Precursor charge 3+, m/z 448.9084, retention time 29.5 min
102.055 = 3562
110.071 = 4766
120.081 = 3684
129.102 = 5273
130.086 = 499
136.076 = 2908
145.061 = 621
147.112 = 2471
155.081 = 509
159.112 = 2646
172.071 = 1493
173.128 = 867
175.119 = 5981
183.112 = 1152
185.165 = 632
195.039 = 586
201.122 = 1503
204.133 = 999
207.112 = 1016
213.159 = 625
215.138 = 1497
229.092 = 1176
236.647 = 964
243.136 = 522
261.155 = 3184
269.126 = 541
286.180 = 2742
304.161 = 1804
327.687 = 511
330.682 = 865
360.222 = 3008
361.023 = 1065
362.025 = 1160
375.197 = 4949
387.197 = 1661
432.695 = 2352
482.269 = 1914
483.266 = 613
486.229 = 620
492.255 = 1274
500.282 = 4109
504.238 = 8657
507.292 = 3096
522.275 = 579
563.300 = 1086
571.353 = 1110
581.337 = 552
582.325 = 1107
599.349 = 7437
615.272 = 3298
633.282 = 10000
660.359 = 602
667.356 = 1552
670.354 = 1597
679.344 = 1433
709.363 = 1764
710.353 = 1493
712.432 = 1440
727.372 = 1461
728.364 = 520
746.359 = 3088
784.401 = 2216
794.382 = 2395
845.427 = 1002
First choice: GSNKLVLEEAER
Confidence: 99%
Lower-ranked matches: none in contention
Modifications: none | Theoretical neutral mass: 1343.7045 Da | Matched intensity: 47% | Bonds covered: 9 of 11 | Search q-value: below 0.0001 | Source protein: T-complex protein 1 subunit delta (100118805, A0A7M7G3I7) | Location: 382-393
Assignments: 102.055: imm. E, 145.061: b2, 175.119: y1, 185.165: internal-LV-CO, 213.159: internal-LV, 304.161: y2, 375.197: y3, 387.197: b4, 482.269: b5-H2O, 486.229: y4-H2O, 500.282: b5, 504.238: y4, 571.353: a6, 581.337: b6-H2O, 582.325: b6-NH3, 599.349: b6, 615.272: y5-H2O, 633.282: y5, 712.432: b7, 746.359: y6, 845.427: y7

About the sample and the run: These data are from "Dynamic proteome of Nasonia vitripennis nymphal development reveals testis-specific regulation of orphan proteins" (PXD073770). Sample organism: Nasonia vitripennis. The peptides come from proteins digested with trypsin. Run on Q Exactive HF.